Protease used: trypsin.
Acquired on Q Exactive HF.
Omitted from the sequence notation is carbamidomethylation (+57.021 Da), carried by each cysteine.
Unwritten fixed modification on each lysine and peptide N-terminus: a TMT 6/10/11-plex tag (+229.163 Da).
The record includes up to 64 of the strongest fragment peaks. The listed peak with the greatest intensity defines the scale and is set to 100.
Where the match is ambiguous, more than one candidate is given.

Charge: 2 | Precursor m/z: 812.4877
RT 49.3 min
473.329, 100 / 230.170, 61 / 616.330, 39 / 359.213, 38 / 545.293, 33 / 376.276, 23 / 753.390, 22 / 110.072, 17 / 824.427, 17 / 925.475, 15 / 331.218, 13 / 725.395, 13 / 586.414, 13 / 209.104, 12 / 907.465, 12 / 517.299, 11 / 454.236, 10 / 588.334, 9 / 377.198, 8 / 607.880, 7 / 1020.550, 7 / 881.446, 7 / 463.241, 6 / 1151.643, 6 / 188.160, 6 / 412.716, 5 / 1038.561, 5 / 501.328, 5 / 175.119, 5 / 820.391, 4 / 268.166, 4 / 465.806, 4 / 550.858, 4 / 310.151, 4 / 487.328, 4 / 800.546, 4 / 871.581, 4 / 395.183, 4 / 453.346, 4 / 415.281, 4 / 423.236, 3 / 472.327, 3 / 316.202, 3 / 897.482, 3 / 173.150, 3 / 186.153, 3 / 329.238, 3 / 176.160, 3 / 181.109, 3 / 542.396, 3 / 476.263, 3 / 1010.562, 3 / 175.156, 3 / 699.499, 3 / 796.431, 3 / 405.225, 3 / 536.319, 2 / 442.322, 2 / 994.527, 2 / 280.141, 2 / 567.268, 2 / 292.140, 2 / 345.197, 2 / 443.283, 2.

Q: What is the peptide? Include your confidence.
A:
1) EWAHATIIPK (confidence 99%)

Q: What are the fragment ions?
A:
immonium H	110.072
int(AH-CO)	181.109
int(AH)	209.104
whole tag	230.170
int(AHA)	280.141
int(HAT-H2O)	292.140
int(HAT)	310.151
a1+	331.218
b1+	359.213
y1+	376.276
int(WAH)	395.183
b5++	412.716
int(HATI)	423.236
b6-H2O++	454.236
b6++	463.241
y2+	473.329
a2+	517.299
b2+	545.293
y3+	586.414
a3+	588.334
b3+	616.330
y4+	699.499
a4+	725.395
b4+	753.390
a5+	796.431
y5+	800.546
b5+	824.427
y6+	871.581
a6+	897.482
b6-H2O+	907.465
b6+	925.475
a7+	1010.562
b7-H2O+	1020.550
b7+	1038.561
b8+	1151.643

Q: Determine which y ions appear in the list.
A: y1, y2, y3, y4, y5 and y6.

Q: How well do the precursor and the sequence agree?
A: With a calculated m/z of 812.4848, the error comes to +3.6 ppm.